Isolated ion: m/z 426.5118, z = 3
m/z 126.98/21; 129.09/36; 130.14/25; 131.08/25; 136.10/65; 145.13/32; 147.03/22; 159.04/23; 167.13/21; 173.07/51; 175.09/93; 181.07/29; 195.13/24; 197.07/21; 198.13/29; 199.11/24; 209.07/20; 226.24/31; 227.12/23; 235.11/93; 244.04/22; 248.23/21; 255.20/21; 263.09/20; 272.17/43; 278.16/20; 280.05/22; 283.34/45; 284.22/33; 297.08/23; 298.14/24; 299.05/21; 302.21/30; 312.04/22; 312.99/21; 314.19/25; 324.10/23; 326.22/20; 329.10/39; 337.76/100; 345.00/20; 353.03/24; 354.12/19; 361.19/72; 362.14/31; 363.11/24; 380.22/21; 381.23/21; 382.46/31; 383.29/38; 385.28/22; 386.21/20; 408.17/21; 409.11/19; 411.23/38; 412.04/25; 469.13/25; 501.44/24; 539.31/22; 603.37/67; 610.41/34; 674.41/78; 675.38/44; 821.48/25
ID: no reliable match

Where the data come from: This sample is of Mus musculus origin. The instrument used was Orbitrap Fusion Lumos. Low-resolution MS/MS; allow 0.5 m/z on fragment masses.